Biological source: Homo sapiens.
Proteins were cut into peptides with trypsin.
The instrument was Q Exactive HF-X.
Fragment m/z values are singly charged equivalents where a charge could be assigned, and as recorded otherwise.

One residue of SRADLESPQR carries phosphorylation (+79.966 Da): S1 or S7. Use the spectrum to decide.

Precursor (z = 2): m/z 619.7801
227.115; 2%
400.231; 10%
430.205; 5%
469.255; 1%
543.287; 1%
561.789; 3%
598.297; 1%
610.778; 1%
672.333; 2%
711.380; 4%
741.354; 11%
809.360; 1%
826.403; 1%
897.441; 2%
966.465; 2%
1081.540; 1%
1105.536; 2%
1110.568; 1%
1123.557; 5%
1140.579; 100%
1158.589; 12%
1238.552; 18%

The modified residue is S7: SRADLES(+79.97)PQR. Modification at S7 explains b4 at 430.205, b5 at 543.287 and b6 at 672.333; modification at S1 does not.

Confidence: very high, 99%
Assigned peaks: 227.115 is b2-NH3 | 400.231 is y3 | 430.205 is b4 | 469.255 is y4-H3PO4 | 543.287 is b5 | 598.297 is y5-H3PO4 | 610.778 is p-H2O(2+) | 672.333 is b6 | 711.380 is y6-H3PO4 | 741.354 is b7-H3PO4 | 809.360 is y6 | 826.403 is y7-H3PO4 | 897.441 is y8-H3PO4 | 966.465 is b9-H3PO4 | 1238.552 is p